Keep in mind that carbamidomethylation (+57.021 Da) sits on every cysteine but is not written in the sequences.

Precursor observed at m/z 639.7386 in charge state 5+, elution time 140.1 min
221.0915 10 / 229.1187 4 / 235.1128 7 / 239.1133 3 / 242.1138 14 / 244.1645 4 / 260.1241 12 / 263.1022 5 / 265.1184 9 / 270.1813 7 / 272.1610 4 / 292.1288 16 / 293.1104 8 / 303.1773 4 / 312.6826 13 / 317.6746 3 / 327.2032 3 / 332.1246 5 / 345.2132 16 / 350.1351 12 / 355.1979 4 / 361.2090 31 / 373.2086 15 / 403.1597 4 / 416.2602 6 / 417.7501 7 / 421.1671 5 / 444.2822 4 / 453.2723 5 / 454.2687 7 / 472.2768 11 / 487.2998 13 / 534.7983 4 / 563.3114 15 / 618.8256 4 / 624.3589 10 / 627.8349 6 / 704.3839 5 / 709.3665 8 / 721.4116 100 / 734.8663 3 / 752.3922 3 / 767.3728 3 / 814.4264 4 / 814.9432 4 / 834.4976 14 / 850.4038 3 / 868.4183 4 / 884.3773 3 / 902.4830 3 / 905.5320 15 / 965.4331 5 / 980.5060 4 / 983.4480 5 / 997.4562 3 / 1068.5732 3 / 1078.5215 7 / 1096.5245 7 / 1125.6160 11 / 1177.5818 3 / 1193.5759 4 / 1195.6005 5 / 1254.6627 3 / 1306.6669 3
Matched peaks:
303.1773	y2 +QR
416.2602	y3 +I
487.2998	y4 +A
624.3589	y5 +H
312.6826	y5++
721.4116	y6 +P
361.2090	y6++
834.4976	y7 +L
417.7501	y7++
905.5320	y8 +A
453.2723	y8++
534.7983	y9++ +Y
1125.6160	y10 +G
563.3114	y10++
1254.6627	y11 +E
627.8349	y11++
709.3665	y12++ +Y
814.4264	y14++ +PI
260.1241	b3 +TTG
373.2086	b4 +I
472.2768	b5 +V
734.8663	b15++
704.3839	y6-NH3
618.8256	y11-H2O++
242.1138	b3-H2O
355.1979	b4-H2O
454.2687	b5-H2O
345.2132	a4
444.2822	a5
221.0915	internal GY
229.1187	internal LD
239.1133	internal TH
270.1813	internal GIV
272.1610	internal TGI
292.1288	internal GYA
332.1246	internal YEG-H2O
350.1351	internal YEG
Candidate peptides:
  TTGIVLDTGDGVTHTVPIYEGYALPHAIQR (0.99)
Formula: C143H224N38O45; Monoisotopic mass: 3193.6408 Da; Precursor error: +5.0 ppm; Bonds covered: 16 of 29; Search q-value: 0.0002; From protein: Actin (act-5, O45815); Location: 148-177; Precursor neutral mass: 3193.657 Da; Residues whose order the peaks leave open: T1-G3, L6-T15, P17-I18, Q29-R30

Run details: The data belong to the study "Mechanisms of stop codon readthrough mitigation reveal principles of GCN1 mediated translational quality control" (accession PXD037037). Species in the dataset: Caenorhabditis elegans and Homo sapiens. The enzyme used for digestion was trypsin. Fragmentation by HCD; spectra measured on Q Exactive HF.